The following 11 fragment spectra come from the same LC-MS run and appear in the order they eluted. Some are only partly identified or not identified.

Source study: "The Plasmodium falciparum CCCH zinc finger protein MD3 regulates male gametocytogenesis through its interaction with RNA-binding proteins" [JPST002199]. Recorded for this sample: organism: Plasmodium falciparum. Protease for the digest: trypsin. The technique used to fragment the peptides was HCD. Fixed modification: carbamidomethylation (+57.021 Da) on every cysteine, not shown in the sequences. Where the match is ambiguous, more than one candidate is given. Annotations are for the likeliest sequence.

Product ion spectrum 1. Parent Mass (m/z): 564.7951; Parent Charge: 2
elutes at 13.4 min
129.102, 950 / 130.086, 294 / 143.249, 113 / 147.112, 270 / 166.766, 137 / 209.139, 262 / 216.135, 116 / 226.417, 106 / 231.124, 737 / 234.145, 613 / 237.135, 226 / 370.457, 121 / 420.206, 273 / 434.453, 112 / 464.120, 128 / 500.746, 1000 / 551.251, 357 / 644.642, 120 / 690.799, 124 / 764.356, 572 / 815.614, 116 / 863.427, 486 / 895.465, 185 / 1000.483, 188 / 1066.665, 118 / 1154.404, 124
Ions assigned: 500.746 [y9 2+] | 129.102 [y1-H2O] | 234.145 [y2] | 764.356 [y7] | 863.427 [y8] | 551.251 [y5] | 130.086 [y1-NH3] | 420.206 [y4] | 147.112 [y1] | 209.139 [HV-CO internal] | 237.135 [HV internal] | 1000.483 [y9] | 216.135 [y2-H2O]
Assignment: KHVNVMGESK
Posterior probability: 0.99
Runners-up: nothing close

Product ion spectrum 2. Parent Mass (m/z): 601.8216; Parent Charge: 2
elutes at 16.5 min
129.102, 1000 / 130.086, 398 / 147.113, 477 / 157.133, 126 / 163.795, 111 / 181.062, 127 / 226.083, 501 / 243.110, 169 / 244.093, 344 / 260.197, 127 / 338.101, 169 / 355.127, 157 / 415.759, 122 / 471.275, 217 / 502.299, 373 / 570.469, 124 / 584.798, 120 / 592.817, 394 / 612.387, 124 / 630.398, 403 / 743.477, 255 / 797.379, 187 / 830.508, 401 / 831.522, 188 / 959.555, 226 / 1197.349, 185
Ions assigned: 129.102 [y1-H2O] | 226.083 [b2-H2O] | 147.113 [y1] | 630.398 [y5] | 830.508 [y7] | 130.086 [y1-NH3] | 592.817 [precursor-H2O 2+] | 502.299 [y4] | 244.093 [b2] | 743.477 [y6] | 959.555 [y8] | 471.275 [y8-H2O 2+] | 797.379 [b7-H2O] | 243.110 [NQ internal] | 355.127 [b3-H2O] | 260.197 [y2] | 415.759 [y7 2+]
Assignment: ENESLKNQLK
Posterior probability: 0.99
Runners-up: nothing close

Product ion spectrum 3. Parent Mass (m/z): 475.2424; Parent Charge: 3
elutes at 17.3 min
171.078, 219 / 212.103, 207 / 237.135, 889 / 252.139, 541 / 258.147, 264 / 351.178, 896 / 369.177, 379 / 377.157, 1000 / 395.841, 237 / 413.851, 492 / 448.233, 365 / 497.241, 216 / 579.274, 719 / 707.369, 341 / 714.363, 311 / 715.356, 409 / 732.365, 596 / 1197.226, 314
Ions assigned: 351.178 [b3] | 237.135 [b2] | 579.274 [b5] | 732.365 [y6] | 448.233 [b4] | 714.363 [y6-H2O] | 258.147 [y2-NH3] | 212.103 [NP internal]
Assignment: VHNPMINTNQQK
Posterior probability: 0.90
Runners-up: nothing close

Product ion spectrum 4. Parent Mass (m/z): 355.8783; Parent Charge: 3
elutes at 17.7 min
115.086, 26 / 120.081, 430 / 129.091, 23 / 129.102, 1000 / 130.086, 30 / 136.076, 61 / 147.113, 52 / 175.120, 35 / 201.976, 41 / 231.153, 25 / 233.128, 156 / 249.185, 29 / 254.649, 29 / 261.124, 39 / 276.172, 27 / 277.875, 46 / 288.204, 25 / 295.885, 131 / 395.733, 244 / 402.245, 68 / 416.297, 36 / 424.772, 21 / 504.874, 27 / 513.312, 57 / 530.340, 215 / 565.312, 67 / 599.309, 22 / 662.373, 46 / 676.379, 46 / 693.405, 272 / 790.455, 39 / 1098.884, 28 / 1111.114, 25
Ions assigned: none
Assignment: unknown

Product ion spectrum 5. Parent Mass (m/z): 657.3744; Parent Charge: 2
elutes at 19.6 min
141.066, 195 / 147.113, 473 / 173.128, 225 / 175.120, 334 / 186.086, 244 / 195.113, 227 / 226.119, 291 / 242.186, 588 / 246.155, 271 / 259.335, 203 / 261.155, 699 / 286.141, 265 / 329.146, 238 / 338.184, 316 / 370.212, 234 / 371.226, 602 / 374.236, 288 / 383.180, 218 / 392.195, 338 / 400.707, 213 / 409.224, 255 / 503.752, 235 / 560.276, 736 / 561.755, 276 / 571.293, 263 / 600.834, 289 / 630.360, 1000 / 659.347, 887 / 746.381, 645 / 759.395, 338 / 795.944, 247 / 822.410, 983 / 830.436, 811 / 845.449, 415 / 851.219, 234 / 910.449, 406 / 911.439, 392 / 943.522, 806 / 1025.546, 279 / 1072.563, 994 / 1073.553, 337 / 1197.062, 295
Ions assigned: 630.360 [y5] | 1072.563 [y9] | 830.436 [y7] | 943.522 [y8] | 261.155 [y2] | 371.226 [b3] | 242.186 [b2] | 147.113 [y1] | 759.395 [y6] | 600.834 [y10 2+] | 374.236 [y3] | 329.146 [AEQ internal]
Assignment: LKELAEQQLNK
Posterior probability: 0.99
Runners-up: nothing close

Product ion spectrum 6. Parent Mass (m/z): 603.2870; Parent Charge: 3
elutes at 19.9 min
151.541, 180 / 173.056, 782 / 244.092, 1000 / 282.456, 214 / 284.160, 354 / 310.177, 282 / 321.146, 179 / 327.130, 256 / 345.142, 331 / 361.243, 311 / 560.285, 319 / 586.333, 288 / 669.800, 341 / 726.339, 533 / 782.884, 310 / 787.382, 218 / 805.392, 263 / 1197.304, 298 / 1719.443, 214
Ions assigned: 244.092 [b3] | 173.056 [b2] | 726.339 [y12 2+] | 669.800 [y11 2+] | 782.884 [y13 2+] | 310.177 [y2]
Assignment: DGAIINNRPSSDEEYK
Posterior probability: 0.90
Runners-up: nothing close

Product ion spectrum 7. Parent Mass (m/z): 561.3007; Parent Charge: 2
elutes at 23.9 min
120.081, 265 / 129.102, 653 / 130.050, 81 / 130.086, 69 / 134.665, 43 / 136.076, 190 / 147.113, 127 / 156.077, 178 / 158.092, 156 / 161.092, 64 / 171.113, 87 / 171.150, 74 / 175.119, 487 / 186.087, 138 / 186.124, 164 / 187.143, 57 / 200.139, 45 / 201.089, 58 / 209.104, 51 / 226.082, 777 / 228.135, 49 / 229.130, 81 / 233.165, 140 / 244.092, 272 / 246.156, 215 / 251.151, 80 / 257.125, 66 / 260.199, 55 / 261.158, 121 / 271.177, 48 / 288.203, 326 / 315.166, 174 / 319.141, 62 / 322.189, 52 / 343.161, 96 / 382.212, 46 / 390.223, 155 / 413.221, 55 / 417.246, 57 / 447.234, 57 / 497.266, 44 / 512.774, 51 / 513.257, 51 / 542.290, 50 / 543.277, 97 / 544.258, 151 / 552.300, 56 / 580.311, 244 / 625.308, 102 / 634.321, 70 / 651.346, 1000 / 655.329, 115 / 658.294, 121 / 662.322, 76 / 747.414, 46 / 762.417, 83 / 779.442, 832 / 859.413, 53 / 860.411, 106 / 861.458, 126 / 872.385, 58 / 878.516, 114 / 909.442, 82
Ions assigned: 651.346 [y5] | 779.442 [y6] | 226.082 [b2-H2O] | 175.119 [y1] | 288.203 [y2] | 244.092 [b2] | 580.311 [y4] | 136.076 [imm Y] | 315.166 [a3] | 158.092 [y1-NH3] | 390.223 [y6 2+] | 878.516 [y7] | 343.161 [b3] | 762.417 [y6-NH3] | 130.050 [b1] | 634.321 [y5-NH3] | 417.246 [y3] | 552.300 [precursor-H2O 2+] | 542.290 [b5] | 271.177 [y2-NH3] | 200.139 [KA internal]
Assignment: (+42.01)-SNVKAYELR
Posterior probability: 0.99
Runners-up: nothing close

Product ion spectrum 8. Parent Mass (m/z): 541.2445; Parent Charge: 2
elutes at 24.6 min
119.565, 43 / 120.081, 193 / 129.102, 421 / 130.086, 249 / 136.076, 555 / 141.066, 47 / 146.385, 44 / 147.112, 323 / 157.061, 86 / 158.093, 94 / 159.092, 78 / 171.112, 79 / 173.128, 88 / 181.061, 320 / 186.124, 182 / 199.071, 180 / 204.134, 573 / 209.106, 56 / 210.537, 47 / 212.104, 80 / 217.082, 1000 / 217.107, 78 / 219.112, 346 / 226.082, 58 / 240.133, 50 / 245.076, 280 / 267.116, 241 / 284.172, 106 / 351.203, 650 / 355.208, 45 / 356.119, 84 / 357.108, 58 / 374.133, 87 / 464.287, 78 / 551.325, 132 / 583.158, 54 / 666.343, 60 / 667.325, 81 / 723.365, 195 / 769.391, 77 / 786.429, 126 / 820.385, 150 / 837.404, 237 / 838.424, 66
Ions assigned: 217.082 [a2] | 351.203 [y3] | 204.134 [y2] | 129.102 [y1-H2O] | 147.112 [y1] | 245.076 [b2] | 130.086 [y1-NH3] | 837.404 [y8] | 723.365 [y7] | 120.081 [imm F] | 186.124 [y2-H2O] | 820.385 [y8-NH3] | 551.325 [y5] | 374.133 [NGDS internal] | 464.287 [y4] | 666.343 [y6]
Assignment: DENGDSIFGK
Posterior probability: 0.99
Runners-up: nothing close

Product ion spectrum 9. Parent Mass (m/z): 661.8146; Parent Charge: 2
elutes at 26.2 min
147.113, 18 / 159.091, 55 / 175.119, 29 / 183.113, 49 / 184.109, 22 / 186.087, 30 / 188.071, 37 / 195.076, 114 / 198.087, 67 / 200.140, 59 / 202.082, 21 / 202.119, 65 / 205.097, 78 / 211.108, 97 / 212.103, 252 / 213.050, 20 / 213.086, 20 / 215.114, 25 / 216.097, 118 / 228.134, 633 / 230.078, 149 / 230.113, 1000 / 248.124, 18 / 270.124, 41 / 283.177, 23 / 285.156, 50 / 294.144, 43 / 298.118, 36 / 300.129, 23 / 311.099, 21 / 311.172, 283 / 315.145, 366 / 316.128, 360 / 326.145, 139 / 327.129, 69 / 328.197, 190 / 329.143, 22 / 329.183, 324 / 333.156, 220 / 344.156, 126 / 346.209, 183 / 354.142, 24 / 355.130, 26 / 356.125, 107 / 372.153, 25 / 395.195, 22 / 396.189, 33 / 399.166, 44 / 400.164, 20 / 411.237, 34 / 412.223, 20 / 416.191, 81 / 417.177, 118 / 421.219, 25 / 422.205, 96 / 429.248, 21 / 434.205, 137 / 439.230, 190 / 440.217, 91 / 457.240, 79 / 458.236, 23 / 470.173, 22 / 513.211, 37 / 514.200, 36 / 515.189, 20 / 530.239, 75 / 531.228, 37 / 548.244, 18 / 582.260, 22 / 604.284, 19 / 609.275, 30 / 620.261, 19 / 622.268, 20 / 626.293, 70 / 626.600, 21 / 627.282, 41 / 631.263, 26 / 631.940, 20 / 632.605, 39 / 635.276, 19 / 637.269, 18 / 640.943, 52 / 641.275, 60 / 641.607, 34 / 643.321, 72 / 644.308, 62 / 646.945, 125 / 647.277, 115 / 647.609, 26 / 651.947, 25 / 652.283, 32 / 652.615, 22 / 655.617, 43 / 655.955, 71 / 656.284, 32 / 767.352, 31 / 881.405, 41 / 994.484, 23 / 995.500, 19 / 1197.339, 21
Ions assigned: 230.078 [b2] | 881.405 [y7] | 767.352 [y6] | 994.484 [y8] | 329.143 [b3] | 202.082 [a2] | 213.050 [b2-NH3] | 604.284 [y5] | 147.113 [y1]
Assignment: DNVINYNDIDK
Posterior probability: 0.90
Runners-up: nothing close

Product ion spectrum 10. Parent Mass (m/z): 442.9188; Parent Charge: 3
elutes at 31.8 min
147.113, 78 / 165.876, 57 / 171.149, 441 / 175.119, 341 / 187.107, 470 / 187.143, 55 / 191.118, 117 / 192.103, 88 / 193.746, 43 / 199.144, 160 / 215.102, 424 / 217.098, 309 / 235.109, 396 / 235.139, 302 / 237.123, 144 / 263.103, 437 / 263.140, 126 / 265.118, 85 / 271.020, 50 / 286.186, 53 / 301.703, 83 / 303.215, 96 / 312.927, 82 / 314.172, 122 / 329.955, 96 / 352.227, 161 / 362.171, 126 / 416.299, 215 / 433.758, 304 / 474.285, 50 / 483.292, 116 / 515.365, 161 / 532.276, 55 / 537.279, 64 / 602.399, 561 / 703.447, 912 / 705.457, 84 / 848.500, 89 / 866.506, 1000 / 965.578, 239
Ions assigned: 866.506 [y7] | 703.447 [y6] | 602.399 [y5] | 187.107 [SV internal] | 171.149 [VV-CO internal] | 263.103 [b2] | 215.102 [DV internal] | 235.109 [a2] | 175.119 [y1] | 433.758 [y7 2+] | 965.578 [y8] | 416.299 [y3] | 515.365 [y4] | 352.227 [y6 2+] | 199.144 [VV internal] | 237.123 [YT-CO internal] | 362.171 [b3] | 263.140 [VY internal] | 314.172 [DVV internal] | 483.292 [y8 2+] | 303.215 [y2] | 848.500 [y7-H2O] | 265.118 [YT internal] | 301.703 [y5 2+] | 286.186 [y2-NH3] | 474.285 [y8-H2O 2+]
Assignment: FDVVYTSVLKR
Posterior probability: 0.99
Runners-up: nothing close

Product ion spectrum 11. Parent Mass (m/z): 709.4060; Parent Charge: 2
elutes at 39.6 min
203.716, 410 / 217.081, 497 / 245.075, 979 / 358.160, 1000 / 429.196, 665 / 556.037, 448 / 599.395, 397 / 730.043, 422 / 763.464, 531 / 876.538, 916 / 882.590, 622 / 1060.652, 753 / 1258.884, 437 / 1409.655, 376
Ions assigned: 358.160 [b3] | 245.075 [b2] | 876.538 [y7] | 1060.652 [y9] | 429.196 [b4] | 217.081 [a2]
Assignment: DEIAILFNNLKK
Posterior probability: 0.90
Runners-up: nothing close